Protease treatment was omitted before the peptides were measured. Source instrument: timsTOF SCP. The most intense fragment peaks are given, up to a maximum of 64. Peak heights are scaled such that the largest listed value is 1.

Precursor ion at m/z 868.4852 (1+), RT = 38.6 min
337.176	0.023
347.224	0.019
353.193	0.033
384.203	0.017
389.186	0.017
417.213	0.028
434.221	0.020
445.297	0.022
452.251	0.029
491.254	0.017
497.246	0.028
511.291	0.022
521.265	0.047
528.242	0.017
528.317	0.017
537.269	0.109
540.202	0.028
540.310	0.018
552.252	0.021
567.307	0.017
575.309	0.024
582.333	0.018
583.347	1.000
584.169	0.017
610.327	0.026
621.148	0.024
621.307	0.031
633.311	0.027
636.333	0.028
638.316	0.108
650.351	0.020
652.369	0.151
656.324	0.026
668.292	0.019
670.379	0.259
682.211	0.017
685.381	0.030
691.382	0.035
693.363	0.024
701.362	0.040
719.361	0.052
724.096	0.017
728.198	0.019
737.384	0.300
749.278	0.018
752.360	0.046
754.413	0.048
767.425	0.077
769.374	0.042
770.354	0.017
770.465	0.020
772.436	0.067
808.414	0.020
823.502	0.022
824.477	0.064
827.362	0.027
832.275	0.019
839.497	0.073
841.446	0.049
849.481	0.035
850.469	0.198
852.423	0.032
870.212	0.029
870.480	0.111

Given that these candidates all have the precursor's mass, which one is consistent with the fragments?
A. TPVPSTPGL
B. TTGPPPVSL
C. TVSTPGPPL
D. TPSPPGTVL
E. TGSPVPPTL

Answer D: TPSPPGTVL.

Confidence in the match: 99%
Ions assigned: y6+ at 583.347 | y7+ at 670.379 | y8+ at 767.425 | b6+ at 537.269 | b7+ at 638.316 | b8+ at 737.384 | y7-H2O+ at 652.369 | a7+ at 610.327 | prec-H2O+ at 850.469 | internal PPGTV at 452.251